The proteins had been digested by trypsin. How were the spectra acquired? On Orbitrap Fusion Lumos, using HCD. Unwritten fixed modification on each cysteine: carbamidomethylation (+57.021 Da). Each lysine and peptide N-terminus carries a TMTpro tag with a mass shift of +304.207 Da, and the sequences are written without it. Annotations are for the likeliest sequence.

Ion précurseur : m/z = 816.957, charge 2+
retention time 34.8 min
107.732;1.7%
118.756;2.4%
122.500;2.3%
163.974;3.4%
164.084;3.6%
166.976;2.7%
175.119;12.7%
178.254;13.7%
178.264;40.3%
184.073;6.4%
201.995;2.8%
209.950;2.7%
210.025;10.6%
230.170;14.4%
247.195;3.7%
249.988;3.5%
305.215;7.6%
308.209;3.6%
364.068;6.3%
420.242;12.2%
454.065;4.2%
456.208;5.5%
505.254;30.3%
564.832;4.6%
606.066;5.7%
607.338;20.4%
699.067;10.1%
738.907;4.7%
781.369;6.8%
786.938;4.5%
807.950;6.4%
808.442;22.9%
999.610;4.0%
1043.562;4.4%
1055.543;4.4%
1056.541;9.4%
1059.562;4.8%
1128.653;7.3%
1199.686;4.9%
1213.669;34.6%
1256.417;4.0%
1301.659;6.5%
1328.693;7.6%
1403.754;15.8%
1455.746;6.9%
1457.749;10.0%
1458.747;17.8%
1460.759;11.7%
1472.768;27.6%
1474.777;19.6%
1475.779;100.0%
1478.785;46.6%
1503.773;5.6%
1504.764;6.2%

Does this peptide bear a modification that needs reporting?
No, there is none to report.

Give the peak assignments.
175.119 y1 +R, 505.254 y4 +AMQ, 781.369 y6 +FE, 1213.669 y7 +K, 607.338 y7^2+, 420.242 b1 +D, 999.610 b3 +KF, 1128.653 b4 +E, 564.832 b4^2+, 1199.686 b5 +A, 807.950 precursor-18^2+, 808.442 precursor-17^2+, 305.215 cleaved tag

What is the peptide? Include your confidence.
DKFEAMQR - 0.99

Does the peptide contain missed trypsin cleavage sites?
Missed cleavages: 1; C-terminal to K2.

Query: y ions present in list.
y1, y4, y6 and y7.